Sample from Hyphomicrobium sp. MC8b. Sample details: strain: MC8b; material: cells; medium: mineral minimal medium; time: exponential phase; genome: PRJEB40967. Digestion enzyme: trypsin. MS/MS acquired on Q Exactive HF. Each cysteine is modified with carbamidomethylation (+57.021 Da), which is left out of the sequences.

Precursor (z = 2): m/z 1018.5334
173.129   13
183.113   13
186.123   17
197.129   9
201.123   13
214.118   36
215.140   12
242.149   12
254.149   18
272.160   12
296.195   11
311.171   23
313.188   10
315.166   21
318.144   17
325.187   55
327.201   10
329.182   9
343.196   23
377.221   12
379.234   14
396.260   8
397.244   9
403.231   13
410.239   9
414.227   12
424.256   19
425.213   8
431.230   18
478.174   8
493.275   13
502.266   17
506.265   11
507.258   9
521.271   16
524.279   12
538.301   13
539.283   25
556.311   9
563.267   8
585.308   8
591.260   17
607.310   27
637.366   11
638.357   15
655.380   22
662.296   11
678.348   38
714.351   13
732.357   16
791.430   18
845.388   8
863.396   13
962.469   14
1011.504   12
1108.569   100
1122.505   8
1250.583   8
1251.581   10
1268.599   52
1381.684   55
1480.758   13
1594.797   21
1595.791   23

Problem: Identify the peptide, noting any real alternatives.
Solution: AGITVNVICPGYIATEMVK [firm]

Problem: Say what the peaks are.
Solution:
  173.129 internal TV-CO
  183.113 internal TV-H2O
  186.123 internal VN-CO
  197.129 internal IT-H2O
  201.123 internal TV
  214.118 internal VN
  215.140 internal IT
  242.149 b3
  254.149 internal GIT-H2O
  272.160 internal GIT
  313.188 internal VNV
  315.166 internal TVN
  318.144 internal PGY
  325.187 b4-H2O
  327.201 internal NVI
  343.196 b4
  377.221 y3
  424.256 b5-H2O
  431.230 internal PGYI
  478.174 internal CPGY
  502.266 internal PGYIA
  506.265 y4
  538.301 b6-H2O
  539.283 b6-NH3
  556.311 b6
  607.310 y5
  637.366 b7-H2O
  655.380 b7
  678.348 y6
  791.430 y7
  1108.569 y10
  1250.583 y11-H2O
  1251.581 y11-NH3
  1268.599 y11
  1381.684 y12
  1480.758 y13
  1594.797 y14
  1595.791 y14 M+1